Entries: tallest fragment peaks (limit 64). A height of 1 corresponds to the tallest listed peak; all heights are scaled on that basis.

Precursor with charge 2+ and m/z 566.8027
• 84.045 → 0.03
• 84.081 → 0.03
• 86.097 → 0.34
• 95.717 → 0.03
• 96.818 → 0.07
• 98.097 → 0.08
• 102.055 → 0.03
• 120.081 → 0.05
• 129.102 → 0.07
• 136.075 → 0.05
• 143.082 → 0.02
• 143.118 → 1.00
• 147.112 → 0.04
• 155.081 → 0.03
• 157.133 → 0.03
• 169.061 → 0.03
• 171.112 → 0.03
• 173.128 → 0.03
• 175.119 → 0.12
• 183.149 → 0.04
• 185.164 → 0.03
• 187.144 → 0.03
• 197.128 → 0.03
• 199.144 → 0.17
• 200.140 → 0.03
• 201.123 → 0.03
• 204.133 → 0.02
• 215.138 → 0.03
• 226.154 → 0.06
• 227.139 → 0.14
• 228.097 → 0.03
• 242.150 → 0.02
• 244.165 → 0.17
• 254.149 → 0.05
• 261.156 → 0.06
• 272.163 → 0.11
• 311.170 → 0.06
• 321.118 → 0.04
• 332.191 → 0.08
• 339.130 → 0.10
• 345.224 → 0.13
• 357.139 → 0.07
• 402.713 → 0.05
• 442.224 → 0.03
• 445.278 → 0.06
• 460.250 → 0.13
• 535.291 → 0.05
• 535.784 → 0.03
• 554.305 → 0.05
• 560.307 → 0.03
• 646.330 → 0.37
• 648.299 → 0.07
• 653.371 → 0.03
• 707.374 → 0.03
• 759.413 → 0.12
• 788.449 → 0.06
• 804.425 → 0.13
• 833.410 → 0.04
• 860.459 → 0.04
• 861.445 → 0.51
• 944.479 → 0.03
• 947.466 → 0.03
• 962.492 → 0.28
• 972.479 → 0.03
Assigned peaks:
| m/z | ion |
|---|---|
| 84.08 | imm. K-NH3 |
| 86.10 | imm. L/I |
| 120.08 | imm. F |
| 129.10 | y1-H2O |
| 143.12 | a1 |
| 147.11 | y1 |
| 155.08 | int. GP |
| 171.11 | b1 |
| 204.13 | y2 |
| 242.15 | int. LAG |
| 244.17 | a2 |
| 254.15 | b2-H2O |
| 261.16 | y3 |
| 272.16 | b2 |
| 311.17 | b3-H2O |
| 332.19 | y4 |
| 402.71 | y8^2+ |
| 445.28 | y5 |
| 560.31 | y6 |
| 707.37 | y7 |
| 804.43 | y8 |
| 861.45 | y9 |
| 944.48 | y10-H2O |
| 962.49 | y10 |
Peptide call: [Carbamidomethyl]-ITGPFDLAGGK
Confidence: 85%
Alternative assignments: anything else (prob. 15%)
Modifications: carbamidomethylation on the N-terminus
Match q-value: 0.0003
Observed mass: 1131.591 Da
Stretches of unproven order: none

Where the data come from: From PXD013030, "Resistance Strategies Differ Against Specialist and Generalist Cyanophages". Sample details: organism: Synechococcus; treatment: cyanophage infection. Proteins were subjected to digestion with trypsin. The measurements used Q Exactive as the mass spectrometer and HCD for fragmentation.